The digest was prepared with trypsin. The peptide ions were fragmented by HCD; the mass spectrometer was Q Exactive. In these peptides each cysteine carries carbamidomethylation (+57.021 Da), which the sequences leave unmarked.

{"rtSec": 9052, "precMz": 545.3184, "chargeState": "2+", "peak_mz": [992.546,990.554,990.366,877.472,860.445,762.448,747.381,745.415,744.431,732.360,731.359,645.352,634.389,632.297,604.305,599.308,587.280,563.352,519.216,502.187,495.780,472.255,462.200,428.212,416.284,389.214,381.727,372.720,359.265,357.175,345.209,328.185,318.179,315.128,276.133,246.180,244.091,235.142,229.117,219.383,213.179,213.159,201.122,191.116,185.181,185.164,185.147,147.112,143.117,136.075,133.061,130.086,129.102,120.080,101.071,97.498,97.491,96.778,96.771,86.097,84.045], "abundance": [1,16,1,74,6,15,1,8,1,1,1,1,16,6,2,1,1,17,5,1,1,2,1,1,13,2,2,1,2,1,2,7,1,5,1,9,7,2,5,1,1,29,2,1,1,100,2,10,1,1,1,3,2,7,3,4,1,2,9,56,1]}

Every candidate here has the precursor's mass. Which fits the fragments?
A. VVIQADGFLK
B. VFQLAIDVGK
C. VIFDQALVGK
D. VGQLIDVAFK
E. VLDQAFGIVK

Option E: VLDQAFGIVK. Matched b and y ions by option: 3 for A, 3 for B, 6 for C, 3 for D and 13 for E.

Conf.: 99%
Annotation: 84.045 = Imm-Q-NH3; 86.097 = Imm-L/I; 101.071 = Imm-Q; 120.080 = Imm-F; 129.102 = y(1)-H2O; 130.086 = y(1)-NH3; 147.112 = y(1); 185.164 = a(2); 201.122 = int. LD-CO; 213.159 = b(2); 229.117 = int. LD; 244.091 = int. DQ; 246.180 = y(2); 276.133 = int. AFG; 315.128 = int. DQA; 318.179 = int. FGI; 328.185 = b(3); 357.175 = int. LDQ; 359.265 = y(3); 381.727 = y(7)^2; 389.214 = int. AFGI; 416.284 = y(4); 428.212 = int. LDQA; 495.780 = y(9)^2; 563.352 = y(5); 634.389 = y(6); 745.415 = y(7)-NH3; 762.448 = y(7); 860.445 = y(8)-NH3; 877.472 = y(8); 990.554 = y(9)